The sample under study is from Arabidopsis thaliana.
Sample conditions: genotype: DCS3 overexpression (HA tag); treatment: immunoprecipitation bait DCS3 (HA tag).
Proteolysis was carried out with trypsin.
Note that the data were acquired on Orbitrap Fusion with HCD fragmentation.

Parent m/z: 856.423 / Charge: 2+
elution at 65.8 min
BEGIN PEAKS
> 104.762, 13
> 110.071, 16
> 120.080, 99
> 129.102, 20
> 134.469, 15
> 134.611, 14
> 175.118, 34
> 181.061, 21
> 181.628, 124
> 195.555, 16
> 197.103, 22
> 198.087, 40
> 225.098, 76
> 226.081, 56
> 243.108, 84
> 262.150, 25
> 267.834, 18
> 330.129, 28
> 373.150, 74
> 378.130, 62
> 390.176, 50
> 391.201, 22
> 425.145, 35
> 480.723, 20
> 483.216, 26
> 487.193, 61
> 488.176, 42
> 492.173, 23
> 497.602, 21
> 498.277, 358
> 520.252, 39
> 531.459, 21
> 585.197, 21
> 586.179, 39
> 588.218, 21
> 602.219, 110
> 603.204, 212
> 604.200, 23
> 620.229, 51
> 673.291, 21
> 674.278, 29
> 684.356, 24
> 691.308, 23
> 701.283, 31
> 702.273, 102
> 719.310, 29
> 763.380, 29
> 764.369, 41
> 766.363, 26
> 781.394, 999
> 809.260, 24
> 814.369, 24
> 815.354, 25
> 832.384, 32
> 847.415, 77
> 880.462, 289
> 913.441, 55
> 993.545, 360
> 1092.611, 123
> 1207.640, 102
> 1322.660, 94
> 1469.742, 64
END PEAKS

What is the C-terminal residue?
It is arginine (R).

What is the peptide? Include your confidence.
{"QNFDDVLVPADHVSR": "99%"}

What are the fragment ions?
y1 (175.12), y2 (262.15), y4 (498.28), y7 (781.39), y7++ (391.20), y8 (880.46), y9 (993.55), y10 (1092.61), y11 (1207.64), y12 (1322.66), y13 (1469.74), b2 (243.11), b3 (390.18), b5 (620.23), b7 (832.38), y7-H2O (763.38), y7-NH3 (764.37), b2-H2O (225.10), b2-NH3 (226.08), b3-NH3 (373.15), b4-H2O (487.19), b4-NH3 (488.18), b5-H2O (602.22), b5-NH3 (603.20), b6-H2O (701.28), b6-NH3 (702.27), b7-H2O (814.37), b7-NH3 (815.35), b8-H2O (913.44), parent-H2O++ (847.42), internal-DDV (330.13), internal-FDD (378.13), internal-NFDD (492.17), internal-PADHV (520.25), imm(H) (110.07), imm(F) (120.08)

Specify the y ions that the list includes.
y1, y2, y4, y7, y8, y9, y10, y11, y12 and y13.

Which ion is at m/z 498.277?
The identity of the m/z 498.277 peak is y4: the last 4 residues (HVSR), charge 1+.

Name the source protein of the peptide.
Phenylalanine--tRNA ligase, chloroplastic/mitochondrial (At3g58140, Q94K73), residues 130 to 144; the same sequence is also encoded elsewhere (other genes: 1).

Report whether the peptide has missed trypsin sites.
No missed cleavages.